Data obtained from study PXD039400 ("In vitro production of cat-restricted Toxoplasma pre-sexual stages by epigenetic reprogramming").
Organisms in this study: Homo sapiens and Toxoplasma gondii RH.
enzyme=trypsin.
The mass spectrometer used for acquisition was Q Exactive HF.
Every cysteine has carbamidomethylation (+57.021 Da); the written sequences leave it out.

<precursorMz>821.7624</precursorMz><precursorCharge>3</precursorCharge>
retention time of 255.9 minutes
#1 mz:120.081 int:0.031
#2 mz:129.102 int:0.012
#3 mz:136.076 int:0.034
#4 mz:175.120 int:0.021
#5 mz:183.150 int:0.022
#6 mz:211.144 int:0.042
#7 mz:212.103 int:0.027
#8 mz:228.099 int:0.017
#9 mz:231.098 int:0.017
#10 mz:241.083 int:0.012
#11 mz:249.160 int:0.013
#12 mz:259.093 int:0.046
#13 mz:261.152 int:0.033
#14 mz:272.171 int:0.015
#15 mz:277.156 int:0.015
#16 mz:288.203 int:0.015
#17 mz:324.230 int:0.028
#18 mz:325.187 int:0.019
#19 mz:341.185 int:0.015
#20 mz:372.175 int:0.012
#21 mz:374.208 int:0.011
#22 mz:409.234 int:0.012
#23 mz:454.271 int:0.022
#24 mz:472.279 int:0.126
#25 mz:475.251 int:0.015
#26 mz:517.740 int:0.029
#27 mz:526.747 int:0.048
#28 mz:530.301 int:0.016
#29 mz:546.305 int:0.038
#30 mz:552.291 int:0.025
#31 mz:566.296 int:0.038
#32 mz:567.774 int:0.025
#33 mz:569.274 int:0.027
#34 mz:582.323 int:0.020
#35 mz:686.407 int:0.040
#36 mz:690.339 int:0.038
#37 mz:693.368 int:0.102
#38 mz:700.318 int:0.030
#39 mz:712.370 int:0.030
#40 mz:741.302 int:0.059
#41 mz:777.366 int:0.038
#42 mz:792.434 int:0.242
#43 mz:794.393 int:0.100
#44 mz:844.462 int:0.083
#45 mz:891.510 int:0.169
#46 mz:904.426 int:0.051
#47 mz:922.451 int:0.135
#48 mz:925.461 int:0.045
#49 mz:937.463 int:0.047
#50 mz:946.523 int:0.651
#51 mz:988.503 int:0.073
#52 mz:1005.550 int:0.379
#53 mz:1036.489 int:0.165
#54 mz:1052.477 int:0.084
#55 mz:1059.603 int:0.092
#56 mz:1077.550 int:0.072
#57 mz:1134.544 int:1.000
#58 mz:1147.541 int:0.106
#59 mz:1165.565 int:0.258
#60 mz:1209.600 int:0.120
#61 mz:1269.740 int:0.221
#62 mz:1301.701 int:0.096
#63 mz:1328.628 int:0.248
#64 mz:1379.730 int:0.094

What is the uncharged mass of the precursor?
2462.265 Da, found by subtracting 1.00728 from the m/z and multiplying the difference by 3.

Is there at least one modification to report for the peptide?
No modifications to list.

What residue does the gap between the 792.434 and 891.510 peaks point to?
The gap amounts to 99.076; the matching residue is valine (V) at residue mass 99.068.

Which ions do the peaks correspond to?
1134.54 is y9; 1005.55 is b8; 792.43 is b6; 891.51 is b7; 922.45 is y7; 693.37 is b5; 794.39 is y6; 211.14 is internal LP; 546.31 is b4; 566.30 is y4; 777.37 is y6-NH3; 136.08 is imm. Y; 120.08 is imm. F; 212.10 is internal NP; 567.77 is y9++; 183.15 is internal LP-CO; 175.12 is y1; 325.19 is internal PNL

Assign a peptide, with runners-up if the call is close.
RLFEFVVNPNLPDQLDEVYR
Match confidence: 0.99
Apparently also in the isolation window: EEIPLLPYTLPLDK (2+, m/z 820.96): 259.09 is b2; 372.18 is b3; 472.28 is y4; 686.41 is y6; 946.52 is y8; 1059.60 is y9; 1269.74 is y11